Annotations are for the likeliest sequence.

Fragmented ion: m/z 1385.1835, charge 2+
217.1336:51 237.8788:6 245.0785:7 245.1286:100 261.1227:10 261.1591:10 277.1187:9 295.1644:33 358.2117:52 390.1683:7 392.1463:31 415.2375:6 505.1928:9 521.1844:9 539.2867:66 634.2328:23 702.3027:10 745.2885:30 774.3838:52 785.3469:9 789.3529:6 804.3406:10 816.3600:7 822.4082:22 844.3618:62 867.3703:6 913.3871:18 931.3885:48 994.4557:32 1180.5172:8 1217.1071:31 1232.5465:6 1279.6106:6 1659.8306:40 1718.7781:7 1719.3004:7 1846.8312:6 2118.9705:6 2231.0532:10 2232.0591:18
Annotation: y2 +LY 295.1644 | y4 +PF 539.2867 | b6 745.2885 | b7 +V 844.3618 | b8 +S 931.3885 | b16++ 867.3703 | b17 +L 1846.8312 | b21 2231.0532 | b8-H2O 913.3871 | a7 816.3600 | LPF internal 358.2117 | b21 iso1 2232.0591
Peptide: HDSQNYVSPGFDGLDTLITGLPFLY
Reliability: 90%
Alternatives: -
Formula: C128H185N29O40 | Error: +6.9 ppm | From protein: Protein fucoxanthin chlorophyll a/c protein (PTTT1_LOCUS43426, A0A8J9X5X0) | Protein positions: 172-196 | Taxon: Phaeodactylum tricornutum | Measured neutral mass: 2768.352 Da | Residues the ladder does not order: H1-Y6, P9-T16, I18-L21, P22-F23, L24-Y25

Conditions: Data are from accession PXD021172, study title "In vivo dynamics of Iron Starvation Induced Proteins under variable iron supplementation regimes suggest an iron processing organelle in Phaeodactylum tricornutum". Species sampled: Phaeodactylum tricornutum. Digestion was done with trypsin. Spectrometer: Q Exactive Plus.